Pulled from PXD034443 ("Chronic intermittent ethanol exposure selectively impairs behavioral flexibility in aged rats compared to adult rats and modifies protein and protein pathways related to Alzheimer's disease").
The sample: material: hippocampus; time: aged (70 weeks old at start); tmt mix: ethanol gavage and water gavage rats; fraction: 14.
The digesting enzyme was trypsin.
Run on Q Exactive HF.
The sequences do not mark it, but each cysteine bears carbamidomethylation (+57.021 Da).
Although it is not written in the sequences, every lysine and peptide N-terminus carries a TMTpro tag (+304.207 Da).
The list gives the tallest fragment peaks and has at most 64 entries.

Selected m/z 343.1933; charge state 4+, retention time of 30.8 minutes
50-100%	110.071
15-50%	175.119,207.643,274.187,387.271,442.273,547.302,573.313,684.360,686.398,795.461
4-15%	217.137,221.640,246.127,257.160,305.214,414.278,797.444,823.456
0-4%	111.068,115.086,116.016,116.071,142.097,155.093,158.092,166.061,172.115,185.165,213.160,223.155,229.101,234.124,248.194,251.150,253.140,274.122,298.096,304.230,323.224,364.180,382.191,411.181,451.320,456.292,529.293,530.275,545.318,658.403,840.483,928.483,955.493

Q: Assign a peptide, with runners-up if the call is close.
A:
- HMLHCLVR - 99%

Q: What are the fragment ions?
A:
110.071 → immonium H
158.092 → y1-NH3
175.119 → y1
185.165 → int(LV-CO)
213.160 → int(LV)
221.640 → b1++
223.155 → int(LH-CO)
246.127 → int(CL-CO)
251.150 → int(LH)
257.160 → y2-NH3
274.122 → int(CL)
274.187 → y2
298.096 → int(HC)
305.214 → cleaved tag
382.191 → int(MLH)
387.271 → y3
411.181 → int(LHC)
414.278 → a1
442.273 → b1
529.293 → y4-H2O
530.275 → y4-NH3
545.318 → a2
547.302 → y4
573.313 → b2
658.403 → a3
684.360 → y5
686.398 → b3
795.461 → a4
797.444 → y6
823.456 → b4
928.483 → y7

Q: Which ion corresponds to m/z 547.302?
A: The peak at m/z 547.302 belongs to y4, i.e. the last 4 residues (CLVR), charge 1+.

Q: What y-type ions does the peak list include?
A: y1, y2, y3, y4, y5, y6 and y7.